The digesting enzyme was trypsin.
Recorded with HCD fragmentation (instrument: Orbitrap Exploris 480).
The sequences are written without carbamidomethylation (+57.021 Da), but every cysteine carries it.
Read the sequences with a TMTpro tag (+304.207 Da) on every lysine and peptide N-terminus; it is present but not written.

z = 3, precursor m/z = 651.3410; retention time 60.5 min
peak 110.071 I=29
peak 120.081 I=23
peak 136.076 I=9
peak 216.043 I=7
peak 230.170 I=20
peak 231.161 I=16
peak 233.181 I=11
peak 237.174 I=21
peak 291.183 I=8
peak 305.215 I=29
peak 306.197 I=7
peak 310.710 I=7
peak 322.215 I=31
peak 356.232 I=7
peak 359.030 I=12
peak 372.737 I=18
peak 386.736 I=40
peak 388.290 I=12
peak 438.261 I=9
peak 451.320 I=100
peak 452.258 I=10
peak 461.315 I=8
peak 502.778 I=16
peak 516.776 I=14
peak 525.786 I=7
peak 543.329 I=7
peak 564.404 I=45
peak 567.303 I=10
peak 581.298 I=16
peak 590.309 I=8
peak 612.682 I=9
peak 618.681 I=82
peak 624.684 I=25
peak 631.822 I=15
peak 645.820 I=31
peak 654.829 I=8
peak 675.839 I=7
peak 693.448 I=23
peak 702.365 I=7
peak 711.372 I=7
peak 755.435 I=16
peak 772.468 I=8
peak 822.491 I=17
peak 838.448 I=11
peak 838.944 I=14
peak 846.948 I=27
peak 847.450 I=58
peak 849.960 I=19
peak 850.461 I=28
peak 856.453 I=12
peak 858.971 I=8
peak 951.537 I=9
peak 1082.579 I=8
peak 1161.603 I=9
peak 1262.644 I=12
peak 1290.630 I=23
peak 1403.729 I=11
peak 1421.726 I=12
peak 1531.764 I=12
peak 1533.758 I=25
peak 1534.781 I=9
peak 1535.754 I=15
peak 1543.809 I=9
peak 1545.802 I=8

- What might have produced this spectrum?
  RIS[+79.9663]EMEEELK [near certain, 99%]

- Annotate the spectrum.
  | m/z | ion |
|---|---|
| 451.320 | y1 |
| 564.404 | y2 |
| 693.448 | y3 |
| 822.491 | y4 |
| 951.537 | y5 |
| 1082.579 | y6 |
| 461.315 | b1 |
| 231.161 | b1²⁺ |
| 322.215 | b3-H3PO4²⁺ |
| 772.468 | b4-H3PO4 |
| 386.736 | b4-H3PO4²⁺ |
| 452.258 | b5-H3PO4²⁺ |
| 516.776 | b6-H3PO4²⁺ |
| 581.298 | b7-H3PO4²⁺ |
| 1290.630 | b8-H3PO4 |
| 645.820 | b8-H3PO4²⁺ |
| 1403.729 | b9-H3PO4 |
| 702.365 | b9-H3PO4²⁺ |
| 618.681 | parent-H3PO4³⁺ |
| 305.215 | tag ion |

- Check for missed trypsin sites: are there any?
  The chain stayed uncut after R1, which makes 1.

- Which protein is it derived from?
  Protein phosphatase 1 regulatory subunit 12A (PPP1R12A, O14974), residues 993 to 1002.

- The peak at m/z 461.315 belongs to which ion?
  m/z 461.315 is labelled b1, which refers to the first residue (R), charge 1+.